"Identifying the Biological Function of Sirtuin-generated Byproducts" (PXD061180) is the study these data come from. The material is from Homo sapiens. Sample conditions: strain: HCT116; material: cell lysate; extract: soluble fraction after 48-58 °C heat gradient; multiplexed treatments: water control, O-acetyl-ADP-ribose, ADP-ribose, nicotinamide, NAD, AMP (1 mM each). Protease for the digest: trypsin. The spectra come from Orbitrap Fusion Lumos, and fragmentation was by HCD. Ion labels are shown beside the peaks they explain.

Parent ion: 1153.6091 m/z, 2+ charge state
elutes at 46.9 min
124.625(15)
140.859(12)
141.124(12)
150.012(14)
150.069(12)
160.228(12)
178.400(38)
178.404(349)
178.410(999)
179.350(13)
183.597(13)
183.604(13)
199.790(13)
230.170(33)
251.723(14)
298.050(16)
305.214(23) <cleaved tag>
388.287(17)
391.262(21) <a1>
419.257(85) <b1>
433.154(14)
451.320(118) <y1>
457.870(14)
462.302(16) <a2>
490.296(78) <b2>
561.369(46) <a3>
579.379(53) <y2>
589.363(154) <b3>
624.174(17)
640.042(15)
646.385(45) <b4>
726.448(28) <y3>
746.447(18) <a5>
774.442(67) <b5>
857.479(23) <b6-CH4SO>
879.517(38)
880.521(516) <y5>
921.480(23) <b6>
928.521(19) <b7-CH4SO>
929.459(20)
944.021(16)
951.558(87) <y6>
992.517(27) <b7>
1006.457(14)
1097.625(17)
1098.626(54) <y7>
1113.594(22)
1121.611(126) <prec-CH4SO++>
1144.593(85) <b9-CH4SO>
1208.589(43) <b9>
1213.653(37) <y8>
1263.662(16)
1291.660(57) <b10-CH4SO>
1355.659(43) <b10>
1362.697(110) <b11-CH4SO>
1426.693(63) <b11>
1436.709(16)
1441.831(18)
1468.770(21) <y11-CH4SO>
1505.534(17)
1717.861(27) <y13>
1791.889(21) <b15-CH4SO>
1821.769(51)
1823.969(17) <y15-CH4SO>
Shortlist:
1) (+304.21)-NAVGQM(+15.99)ATDFAPGFQK(+304.21) | 99%
Precursor error: +0.6 ppm
Explained intensity: 53%
From protein: Importin-5 (IPO5, O00410)
Position in protein: 421-436
Observed mass: 2305.204 Da
Order not fixed by the main ion series: P12-G13